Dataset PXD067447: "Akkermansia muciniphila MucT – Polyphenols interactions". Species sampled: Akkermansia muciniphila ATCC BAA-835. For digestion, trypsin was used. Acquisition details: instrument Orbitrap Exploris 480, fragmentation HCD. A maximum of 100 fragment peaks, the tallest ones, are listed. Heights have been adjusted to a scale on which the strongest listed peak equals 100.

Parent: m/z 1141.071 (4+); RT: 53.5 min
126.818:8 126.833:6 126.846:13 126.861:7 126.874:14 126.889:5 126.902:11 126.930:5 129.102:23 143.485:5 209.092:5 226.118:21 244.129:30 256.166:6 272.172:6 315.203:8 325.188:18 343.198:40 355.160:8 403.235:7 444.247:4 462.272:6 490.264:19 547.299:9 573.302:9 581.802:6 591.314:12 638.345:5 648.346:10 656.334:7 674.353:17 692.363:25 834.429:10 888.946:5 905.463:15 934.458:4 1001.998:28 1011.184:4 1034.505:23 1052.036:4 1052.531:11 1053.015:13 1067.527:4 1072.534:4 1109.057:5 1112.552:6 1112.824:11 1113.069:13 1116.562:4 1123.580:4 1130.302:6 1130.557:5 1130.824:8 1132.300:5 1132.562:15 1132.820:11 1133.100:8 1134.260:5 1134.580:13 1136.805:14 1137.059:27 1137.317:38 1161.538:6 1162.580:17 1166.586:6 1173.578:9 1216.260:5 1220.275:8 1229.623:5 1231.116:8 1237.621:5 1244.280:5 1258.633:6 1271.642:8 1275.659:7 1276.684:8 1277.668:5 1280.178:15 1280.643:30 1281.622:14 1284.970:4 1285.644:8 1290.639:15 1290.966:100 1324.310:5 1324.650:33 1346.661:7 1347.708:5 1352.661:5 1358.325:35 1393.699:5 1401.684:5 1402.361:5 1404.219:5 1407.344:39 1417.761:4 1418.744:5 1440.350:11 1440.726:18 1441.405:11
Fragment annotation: 272.172 -> y2; 547.299 -> y5; 648.346 -> y6; 834.429 -> y7; 905.463 -> y8; 1034.505 -> y9; 581.802 -> y10^2; 638.345 -> y11^2; 1417.761 -> y13; 888.946 -> y16^2; 1052.531 -> y19^2; 1109.057 -> y20^2; 1290.639 -> y34^3; 1324.310 -> y35^3; 244.129 -> b2; 343.198 -> b3; 490.264 -> b4; 591.314 -> b5; 692.363 -> b6; 1161.538 -> b10; 1001.998 -> b17^2; 1229.623 -> b21^2; 226.118 -> b2-18; 325.188 -> b3-18; 573.302 -> b5-18; 674.353 -> b6-18; 1271.642 -> b22-17^2; 315.203 -> a3; 462.272 -> a4; 1136.805 -> precursor-17^4; 256.166 -> internal AAL; 355.160 -> internal PQE; 1137.059 -> precursor-17^4 iso1; 1137.317 -> precursor-17^4 iso2
Top candidate: DKVFTTPQEDWAISREVVENLTPEQCQAALKEAWTGAFPR (0.99)
PTMs: none
Theoretical neutral mass: 4560.2384 Da
Cleavages seen: 19 of 39
Residues whose order the peaks leave open: D1-K2, P7-D10, W11-V17, V18-N20, T22-E24, Q25-Q27, G36-F38, P39-R40